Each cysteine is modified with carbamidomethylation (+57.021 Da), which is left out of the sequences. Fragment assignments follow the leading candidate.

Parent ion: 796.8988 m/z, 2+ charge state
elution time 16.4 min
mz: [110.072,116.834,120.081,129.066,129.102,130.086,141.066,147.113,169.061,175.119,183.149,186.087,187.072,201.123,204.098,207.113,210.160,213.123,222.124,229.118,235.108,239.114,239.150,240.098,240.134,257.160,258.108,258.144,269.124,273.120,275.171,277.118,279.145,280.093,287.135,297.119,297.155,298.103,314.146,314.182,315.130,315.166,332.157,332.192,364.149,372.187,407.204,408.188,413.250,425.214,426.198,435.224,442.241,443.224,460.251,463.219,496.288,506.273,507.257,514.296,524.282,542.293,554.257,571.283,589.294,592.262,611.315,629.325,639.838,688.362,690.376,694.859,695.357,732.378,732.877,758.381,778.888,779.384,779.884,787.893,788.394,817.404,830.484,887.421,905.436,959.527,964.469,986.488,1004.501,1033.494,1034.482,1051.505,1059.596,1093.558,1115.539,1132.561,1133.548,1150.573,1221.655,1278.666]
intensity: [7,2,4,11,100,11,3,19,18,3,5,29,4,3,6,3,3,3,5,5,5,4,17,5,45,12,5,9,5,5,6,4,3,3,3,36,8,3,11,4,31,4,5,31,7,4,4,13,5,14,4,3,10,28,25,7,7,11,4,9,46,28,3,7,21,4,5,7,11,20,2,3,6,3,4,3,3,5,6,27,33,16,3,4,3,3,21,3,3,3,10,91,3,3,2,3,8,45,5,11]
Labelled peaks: 147.113 [y1 +K] | 275.171 [y2 +Q] | 332.192 [y3 +G] | 460.251 [y4 +Q] | 589.294 [y5 +E] | 688.362 [y6 +V] | 817.404 [y7 +E] | 964.469 [y8 +F] | 1051.505 [y9 +S] | 1150.573 [y10 +V] | 1278.666 [y11 +K] | 639.838 [y11(2+)] | 732.378 [y13(2+) +GQ] | 187.072 [b2 +EG] | 315.130 [b3 +Q] | 443.224 [b4 +K] | 542.293 [b5 +V] | 629.325 [b6 +S] | 905.436 [b8 +FE] | 1004.501 [b9 +V] | 1133.548 [b10 +E] | 129.102 [y1-H2O] | 130.086 [y1-NH3] | 257.160 [y2-H2O] | 258.144 [y2-NH3] | 314.182 [y3-H2O] | 315.166 [y3-NH3] | 442.241 [y4-H2O] | 571.283 [y5-H2O] | 1033.494 [y9-H2O] | 1034.482 [y9-NH3] | 1132.561 [y10-H2O] | 694.859 [y12-H2O(2+)] | 695.357 [y12-NH3(2+)] | 169.061 [b2-H2O] | 297.119 [b3-H2O] | 298.103 [b3-NH3] | 425.214 [b4-H2O] | 426.198 [b4-NH3] | 524.282 [b5-H2O] | 611.315 [b6-H2O] | 758.381 [b7-H2O] | 887.421 [b8-H2O] | 986.488 [b9-H2O] | 1115.539 [b10-H2O] | 287.135 [a3] | 514.296 [a5] | 787.893 [prec-H2O(2+)] | 186.087 [internal GQ] | 201.123 [internal EV-CO] | 207.113 [internal SF-CO] | 229.118 [internal EV] | 235.108 [internal SF] | 240.098 [internal EQ-H2O] | 258.108 [internal EQ] | 277.118 [internal FE] | 314.146 [internal QGQ] | 364.149 [internal SFE] | 413.250 [internal GQKV] | 463.219 [internal VSFE] | 120.081 [immonium F] | 732.877 [y13(2+) iso1] | 788.394 [prec-H2O(2+) iso1]
Top hit: EGQKVSFEVEQGQK (99%)
Molecular formula: C68H109N19O25 | Calculated monoisotopic mass: 1591.7842 Da | Explained intensity: 80% | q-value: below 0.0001 | Observed mass: 1591.783 Da

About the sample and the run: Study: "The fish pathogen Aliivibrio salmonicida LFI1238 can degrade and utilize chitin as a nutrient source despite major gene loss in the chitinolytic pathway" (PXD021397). The sample is from Aliivibrio salmonicida LFI1238. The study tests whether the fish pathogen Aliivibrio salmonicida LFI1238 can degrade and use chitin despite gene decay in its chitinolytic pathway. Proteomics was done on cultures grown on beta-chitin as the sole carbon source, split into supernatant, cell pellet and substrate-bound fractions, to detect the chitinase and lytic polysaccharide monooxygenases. The sample was digested using trypsin. Instrument and fragmentation method: Q Exactive, HCD.